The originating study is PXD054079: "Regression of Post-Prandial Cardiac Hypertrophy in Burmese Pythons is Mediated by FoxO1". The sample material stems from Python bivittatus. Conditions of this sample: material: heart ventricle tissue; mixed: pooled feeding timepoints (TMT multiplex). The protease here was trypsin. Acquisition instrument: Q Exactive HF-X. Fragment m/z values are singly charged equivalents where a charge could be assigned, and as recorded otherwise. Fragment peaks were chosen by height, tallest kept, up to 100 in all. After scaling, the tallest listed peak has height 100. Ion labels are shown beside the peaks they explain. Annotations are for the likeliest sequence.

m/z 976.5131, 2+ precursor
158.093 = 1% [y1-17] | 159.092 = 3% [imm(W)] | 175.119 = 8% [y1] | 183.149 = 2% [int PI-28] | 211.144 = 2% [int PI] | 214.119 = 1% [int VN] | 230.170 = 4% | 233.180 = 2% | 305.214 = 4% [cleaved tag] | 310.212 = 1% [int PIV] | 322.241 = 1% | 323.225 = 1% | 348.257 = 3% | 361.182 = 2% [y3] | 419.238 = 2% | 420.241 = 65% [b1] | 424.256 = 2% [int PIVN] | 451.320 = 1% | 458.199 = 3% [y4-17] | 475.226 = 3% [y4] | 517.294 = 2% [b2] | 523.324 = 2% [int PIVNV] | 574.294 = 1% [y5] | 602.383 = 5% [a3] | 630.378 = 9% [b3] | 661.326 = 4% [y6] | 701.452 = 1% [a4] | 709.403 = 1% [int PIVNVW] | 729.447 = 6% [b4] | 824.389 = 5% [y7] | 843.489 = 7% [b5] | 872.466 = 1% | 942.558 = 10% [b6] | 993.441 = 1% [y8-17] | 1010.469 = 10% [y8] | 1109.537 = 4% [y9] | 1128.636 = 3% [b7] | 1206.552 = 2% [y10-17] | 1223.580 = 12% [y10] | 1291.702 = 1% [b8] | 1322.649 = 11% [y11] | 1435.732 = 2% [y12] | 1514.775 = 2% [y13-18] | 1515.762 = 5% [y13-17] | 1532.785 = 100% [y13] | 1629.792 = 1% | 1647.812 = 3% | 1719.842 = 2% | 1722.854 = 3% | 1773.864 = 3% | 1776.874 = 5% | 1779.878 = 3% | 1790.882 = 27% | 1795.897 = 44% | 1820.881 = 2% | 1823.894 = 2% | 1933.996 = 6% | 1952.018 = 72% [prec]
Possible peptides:
1. [TMTpro]-DPIVNVWYSVNGER (0.99)
Modifications: a TMTpro tag on the N-terminus
Calculated mass: 1951.0124 Da
Precursor error: -0.4 ppm
Cleavages seen: 12 of 13
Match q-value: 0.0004